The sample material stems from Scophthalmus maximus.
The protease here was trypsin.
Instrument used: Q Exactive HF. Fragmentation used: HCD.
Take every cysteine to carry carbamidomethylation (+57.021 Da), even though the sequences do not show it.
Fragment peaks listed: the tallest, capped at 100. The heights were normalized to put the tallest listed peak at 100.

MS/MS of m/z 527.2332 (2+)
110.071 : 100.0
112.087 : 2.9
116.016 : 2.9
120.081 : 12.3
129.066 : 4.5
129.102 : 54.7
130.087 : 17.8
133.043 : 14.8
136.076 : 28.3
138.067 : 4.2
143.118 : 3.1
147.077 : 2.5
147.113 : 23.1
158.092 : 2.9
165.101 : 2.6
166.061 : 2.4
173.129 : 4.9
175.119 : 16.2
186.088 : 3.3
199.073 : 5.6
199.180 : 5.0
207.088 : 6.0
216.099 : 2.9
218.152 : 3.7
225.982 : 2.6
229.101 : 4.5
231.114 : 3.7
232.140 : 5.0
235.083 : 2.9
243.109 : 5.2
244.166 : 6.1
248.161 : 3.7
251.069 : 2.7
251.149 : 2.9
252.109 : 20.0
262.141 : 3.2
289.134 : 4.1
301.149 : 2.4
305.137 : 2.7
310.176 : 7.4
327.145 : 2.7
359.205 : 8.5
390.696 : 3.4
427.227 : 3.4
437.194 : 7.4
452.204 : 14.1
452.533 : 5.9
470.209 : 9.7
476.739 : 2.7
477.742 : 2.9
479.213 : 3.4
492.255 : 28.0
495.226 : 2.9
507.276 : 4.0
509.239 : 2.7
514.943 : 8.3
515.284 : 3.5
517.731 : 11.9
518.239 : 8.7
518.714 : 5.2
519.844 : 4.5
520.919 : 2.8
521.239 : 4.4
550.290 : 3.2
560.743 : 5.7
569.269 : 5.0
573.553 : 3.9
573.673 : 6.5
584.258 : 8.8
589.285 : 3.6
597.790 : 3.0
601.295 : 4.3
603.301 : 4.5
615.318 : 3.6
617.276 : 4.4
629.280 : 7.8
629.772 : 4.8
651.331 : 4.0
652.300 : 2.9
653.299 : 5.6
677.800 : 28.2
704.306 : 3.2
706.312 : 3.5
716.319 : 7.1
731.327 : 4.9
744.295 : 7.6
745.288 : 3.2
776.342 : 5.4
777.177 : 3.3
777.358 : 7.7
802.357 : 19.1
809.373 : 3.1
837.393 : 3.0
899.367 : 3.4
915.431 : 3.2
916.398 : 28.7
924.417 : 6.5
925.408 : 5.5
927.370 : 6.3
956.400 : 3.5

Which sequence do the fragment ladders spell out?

The precursor ion at m/z 527.2332 carries charge 2+, so its neutral mass is 1052.452 Da.

We read the y series from the C-terminus, starting from water plus a proton (19.018):
y1 147.113: +128.095 = K
y2 310.176: +163.063 = Y
y3 470.209: +160.033 = C(+57.02)
y4 617.276: +147.067 = F
y5 731.327: +114.051 = N
y6 802.357: +71.030 = A
y7 916.398: +114.041 = N
What is left from the last y ion to MH+: 137.06 = H

b series (read from the N-terminus; start 1.007, a proton):
b2 252.109: +251.102 = a gap (could be H + N, in either order)
b4 437.194: +185.085 = a gap (could be A + N, or G + Q, in either order)
b5 584.258: +147.064 = F
b6 744.295: +160.037 = C(+57.02)
Going from the last b ion to the whole peptide (MH+ minus water): 291.15 = a gap (could be K + Y, in either order)

The assignment is HNANFCYK, and calculation gives its mass as 1052.450 Da.

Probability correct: 0.99
Peaks accounted for:
110.07	imm H
120.08	imm F
129.10	y1-H2O
130.09	y1-NH3
133.04	imm C(cam)
136.08	imm Y
147.11	y1
235.08	b2-NH3
252.11	b2
305.14	b3-H2O
310.18	y2
437.19	b4
470.21	y3
518.71	precursor-NH3++
584.26	b5
617.28	y4
731.33	y5
744.30	b6
802.36	y6
899.37	y7-NH3
916.40	y7